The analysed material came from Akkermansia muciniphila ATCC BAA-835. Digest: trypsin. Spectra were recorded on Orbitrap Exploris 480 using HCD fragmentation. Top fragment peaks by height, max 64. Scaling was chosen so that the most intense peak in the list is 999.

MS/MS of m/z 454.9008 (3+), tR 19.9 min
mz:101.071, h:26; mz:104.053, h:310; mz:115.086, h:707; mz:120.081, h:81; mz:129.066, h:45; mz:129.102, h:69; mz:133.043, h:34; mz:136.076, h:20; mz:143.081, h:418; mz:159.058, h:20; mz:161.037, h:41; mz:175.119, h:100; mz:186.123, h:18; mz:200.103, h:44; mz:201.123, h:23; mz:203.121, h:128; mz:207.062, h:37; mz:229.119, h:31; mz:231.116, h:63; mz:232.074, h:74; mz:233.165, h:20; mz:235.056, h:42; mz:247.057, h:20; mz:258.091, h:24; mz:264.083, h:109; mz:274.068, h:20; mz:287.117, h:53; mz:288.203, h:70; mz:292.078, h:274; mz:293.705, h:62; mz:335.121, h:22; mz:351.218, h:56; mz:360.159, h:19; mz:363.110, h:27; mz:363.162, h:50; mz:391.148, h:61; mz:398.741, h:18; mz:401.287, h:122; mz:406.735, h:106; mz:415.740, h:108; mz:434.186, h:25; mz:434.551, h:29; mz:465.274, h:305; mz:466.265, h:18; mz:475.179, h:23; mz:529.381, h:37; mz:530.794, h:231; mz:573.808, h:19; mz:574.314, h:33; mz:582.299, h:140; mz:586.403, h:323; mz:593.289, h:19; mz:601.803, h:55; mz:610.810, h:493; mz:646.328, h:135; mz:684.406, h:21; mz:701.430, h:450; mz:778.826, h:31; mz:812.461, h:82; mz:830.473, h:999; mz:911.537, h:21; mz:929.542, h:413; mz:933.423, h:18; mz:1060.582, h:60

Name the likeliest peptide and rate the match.
AAGCMVEDGKILR (near certain)

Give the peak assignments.
101.07 -> int AG-CO, 104.05 -> imm. M, 115.09 -> a2, 129.07 -> int AG, 133.04 -> int GC-CO, 143.08 -> b2, 161.04 -> int GC, 175.12 -> y1, 186.12 -> int GK, 200.10 -> b3, 201.12 -> int VE-CO, 203.12 -> int MV-CO, 207.06 -> int CM-CO, 229.12 -> int VE, 231.12 -> int MV, 232.07 -> int AGC, 235.06 -> int CM, 288.20 -> y2, 292.08 -> int GCM, 293.71 -> y5²⁺, 351.22 -> y6²⁺, 360.16 -> int MVE, 391.15 -> int GCMV, 401.29 -> y3, 406.74 -> y7-H2O²⁺, 415.74 -> y7²⁺, 465.27 -> y8²⁺, 529.38 -> y4, 530.79 -> y9²⁺, 582.30 -> y10²⁺, 586.40 -> y5, 601.80 -> y11-H2O²⁺, 610.81 -> y11²⁺, 646.33 -> y12²⁺, 684.41 -> y6-NH3, 701.43 -> y6, 812.46 -> y7-H2O, 830.47 -> y7, 911.54 -> y8-H2O, 929.54 -> y8, 1060.58 -> y9